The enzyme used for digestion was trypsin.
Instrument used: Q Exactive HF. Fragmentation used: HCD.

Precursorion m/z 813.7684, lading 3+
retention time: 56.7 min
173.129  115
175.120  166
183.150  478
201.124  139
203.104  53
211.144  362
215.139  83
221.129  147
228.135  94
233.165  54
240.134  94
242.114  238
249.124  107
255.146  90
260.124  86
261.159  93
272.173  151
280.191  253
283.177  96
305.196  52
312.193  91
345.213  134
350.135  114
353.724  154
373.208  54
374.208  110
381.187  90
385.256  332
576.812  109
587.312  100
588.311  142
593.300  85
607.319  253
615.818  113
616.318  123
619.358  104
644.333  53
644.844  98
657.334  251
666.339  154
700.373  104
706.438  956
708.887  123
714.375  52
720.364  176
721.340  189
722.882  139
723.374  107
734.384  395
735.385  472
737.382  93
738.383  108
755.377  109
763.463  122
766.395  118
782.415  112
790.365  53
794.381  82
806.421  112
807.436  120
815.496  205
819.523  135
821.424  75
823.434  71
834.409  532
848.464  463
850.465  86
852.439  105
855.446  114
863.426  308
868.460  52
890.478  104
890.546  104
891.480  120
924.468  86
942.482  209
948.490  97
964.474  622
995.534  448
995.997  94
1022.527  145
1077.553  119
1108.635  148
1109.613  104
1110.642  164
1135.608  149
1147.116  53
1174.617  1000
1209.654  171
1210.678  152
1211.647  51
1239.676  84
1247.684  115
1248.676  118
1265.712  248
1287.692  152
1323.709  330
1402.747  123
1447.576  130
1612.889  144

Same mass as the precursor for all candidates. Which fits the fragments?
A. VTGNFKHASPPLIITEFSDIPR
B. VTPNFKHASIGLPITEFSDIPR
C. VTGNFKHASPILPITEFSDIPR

Choose C, VTGNFKHASPILPITEFSDIPR.

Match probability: 99%
What each peak is:
- a2, 173.129
- y1, 175.120
- b2, 201.124
- b3-18, 240.134
- y2-17, 255.146
- y2, 272.173
- int PIT, 312.193
- int FSD, 350.135
- y3, 385.256
- b11^2, 576.812
- y5, 587.312
- y6, 734.384
- b7-18, 766.395
- b8, 855.446
- y7, 863.426
- b9-18, 924.468
- b9, 942.482
- y8, 964.474
- y9, 1077.553
- y10, 1174.617
- b12-18, 1247.684
- b12-17, 1248.676
- b12, 1265.712
- y11, 1287.692